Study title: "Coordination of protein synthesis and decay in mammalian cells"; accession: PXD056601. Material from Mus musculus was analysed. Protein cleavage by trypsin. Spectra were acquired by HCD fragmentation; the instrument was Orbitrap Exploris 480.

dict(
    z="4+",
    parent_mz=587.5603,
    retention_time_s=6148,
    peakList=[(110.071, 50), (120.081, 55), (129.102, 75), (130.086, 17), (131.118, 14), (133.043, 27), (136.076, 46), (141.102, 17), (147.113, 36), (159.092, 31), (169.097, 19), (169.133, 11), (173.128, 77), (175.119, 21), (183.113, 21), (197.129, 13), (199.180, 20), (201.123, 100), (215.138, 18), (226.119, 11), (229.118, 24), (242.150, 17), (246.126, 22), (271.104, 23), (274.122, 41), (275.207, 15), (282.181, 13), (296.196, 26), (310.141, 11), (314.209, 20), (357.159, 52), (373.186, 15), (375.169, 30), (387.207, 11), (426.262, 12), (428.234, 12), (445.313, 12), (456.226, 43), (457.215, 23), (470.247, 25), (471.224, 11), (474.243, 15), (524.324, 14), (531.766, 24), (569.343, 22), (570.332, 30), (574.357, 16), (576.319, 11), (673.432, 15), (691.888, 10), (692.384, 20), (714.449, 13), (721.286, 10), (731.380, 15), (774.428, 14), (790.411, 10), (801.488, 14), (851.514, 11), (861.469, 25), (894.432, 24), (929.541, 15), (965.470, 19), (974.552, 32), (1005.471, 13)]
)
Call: EKDTSC[Carbamidomethyl]LLQTELQQVEGLKK (confidence 0.90)
PTMs: carbamidomethylation on C6; Formula: C99H171N27O36S; Monoisotopic mass: 2346.2101 Da; Precursor mass error: +0.9 ppm; Explained intensity: 19%; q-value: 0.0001; From protein: RUN and FYVE domain-containing protein 1 (Rufy1, Q8BIJ7); Residues: 572-591; Taxon: Mus musculus; Precursor neutral mass: 2346.212 Da; Residues whose order the peaks leave open: E1-C6, L7-L12, G17-L18
Matched peaks: 129.102: y1-H2O, 130.086: y1-NH3, 133.043: imm(C(cam)), 147.113: y1, 275.207: y2, 445.313: y4, 574.357: y5, 673.432: y6, 691.888: y12-H2O(2+), 692.384: y12-NH3(2+), 721.286: b6, 801.488: y7, 929.541: y8